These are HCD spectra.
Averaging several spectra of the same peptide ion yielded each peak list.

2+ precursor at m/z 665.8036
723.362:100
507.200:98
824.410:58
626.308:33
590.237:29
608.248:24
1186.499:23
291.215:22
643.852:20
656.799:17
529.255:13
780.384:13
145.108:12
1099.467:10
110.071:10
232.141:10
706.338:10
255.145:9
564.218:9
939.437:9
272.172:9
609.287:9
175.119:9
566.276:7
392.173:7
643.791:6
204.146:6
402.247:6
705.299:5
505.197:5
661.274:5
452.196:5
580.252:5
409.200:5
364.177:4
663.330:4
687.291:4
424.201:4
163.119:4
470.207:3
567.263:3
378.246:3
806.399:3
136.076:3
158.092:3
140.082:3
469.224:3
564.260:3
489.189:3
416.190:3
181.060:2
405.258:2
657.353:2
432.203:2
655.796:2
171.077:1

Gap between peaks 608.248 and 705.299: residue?
Difference 97.051, in line with proline (P) (residue mass 97.053).

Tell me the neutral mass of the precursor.
1329.593 Da, calculated as (m/z − 1.00728) × 2.

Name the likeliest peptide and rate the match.
[iTRAQ4plex]-SC[Carbamidomethyl]DTPPPC[Carbamidomethyl]PR, 99%

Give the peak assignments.
145.108 (tag ion), 158.092 (y1-NH3+), 175.119 (y1+), 204.146 (a1+), 232.141 (b1+), 255.145 (y2-NH3+), 272.172 (y2+), 364.177 (a2+), 392.173 (b2+), 432.203 (y3+), 452.196 (int(PPPC[Carbamidomethyl])), 489.189 (b3-H2O+), 507.200 (b3+), 529.255 (y4+), 580.252 (a4+), 590.237 (b4-H2O+), 608.248 (b4+), 609.287 (y5-NH3+), 626.308 (y5+), 656.799 (precursor-H2O++), 687.291 (b5-H2O+), 705.299 (b5+), 706.338 (y6-NH3+), 723.362 (y6+), 806.399 (y7-H2O+), 824.410 (y7+), 939.437 (y8+), 1099.467 (y9+)

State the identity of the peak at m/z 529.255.
The signal at m/z 529.255 is annotated y4+: the last 4 residues (PCPR), charge 1+.